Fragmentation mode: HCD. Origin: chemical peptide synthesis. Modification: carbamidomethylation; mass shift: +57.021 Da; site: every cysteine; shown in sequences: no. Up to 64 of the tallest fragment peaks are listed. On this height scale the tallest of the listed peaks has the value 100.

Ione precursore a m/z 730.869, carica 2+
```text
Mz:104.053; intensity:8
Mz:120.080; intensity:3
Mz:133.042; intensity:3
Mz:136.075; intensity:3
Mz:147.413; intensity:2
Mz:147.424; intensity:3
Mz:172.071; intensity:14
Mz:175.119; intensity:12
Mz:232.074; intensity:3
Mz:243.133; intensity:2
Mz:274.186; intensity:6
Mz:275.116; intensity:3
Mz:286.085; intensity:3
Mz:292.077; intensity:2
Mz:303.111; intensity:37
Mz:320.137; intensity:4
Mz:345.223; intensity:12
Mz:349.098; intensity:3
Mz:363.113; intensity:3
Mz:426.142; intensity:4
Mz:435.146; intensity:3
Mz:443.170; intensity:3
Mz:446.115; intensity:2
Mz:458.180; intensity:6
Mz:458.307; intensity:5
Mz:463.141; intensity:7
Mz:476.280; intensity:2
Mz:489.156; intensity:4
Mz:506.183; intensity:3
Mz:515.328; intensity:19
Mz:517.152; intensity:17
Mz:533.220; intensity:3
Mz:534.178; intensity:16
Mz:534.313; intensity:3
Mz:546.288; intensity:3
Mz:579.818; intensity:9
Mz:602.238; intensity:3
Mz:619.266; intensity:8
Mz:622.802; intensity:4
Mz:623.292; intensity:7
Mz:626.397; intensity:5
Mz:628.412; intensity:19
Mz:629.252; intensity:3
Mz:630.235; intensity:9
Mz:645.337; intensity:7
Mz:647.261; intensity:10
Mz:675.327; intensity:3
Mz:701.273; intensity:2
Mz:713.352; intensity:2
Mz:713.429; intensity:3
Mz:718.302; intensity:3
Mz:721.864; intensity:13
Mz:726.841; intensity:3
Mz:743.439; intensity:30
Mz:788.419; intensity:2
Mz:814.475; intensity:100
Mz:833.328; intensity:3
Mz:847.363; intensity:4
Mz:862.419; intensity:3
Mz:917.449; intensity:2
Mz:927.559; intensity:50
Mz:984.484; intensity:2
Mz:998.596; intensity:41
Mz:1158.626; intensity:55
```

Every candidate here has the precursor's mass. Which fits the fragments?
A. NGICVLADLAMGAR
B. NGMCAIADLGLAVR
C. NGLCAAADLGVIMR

Choose B, NGMCAIADLGLAVR.

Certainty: confident
Fragment matches: 814.475 y8, 1158.626 y11, 927.559 y9, 998.596 y10, 303.111 b3, 743.439 y7, 628.412 y6, 515.328 y5, 517.152 b5-17, 534.178 b5, 172.071 b2, 721.864 parent-18^2, 175.119 y1, 345.223 y3, 647.261 b6, 579.818 y11^2, 630.235 b6-17, 104.053 imm M, 619.266 a6, 463.141 b4, 645.337 y12^2, 274.186 y2, 458.307 y4, 833.328 b8, 286.085 b3-17, 275.116 a3, 232.074 int(CA), 435.146 a4, 363.113 int(MCA), 133.042 imm C(cam), 506.183 a5, 718.302 b7, 349.098 int(GMC), 629.252 b6-18, 292.077 int(MC), 701.273 b7-17, 446.115 b4-17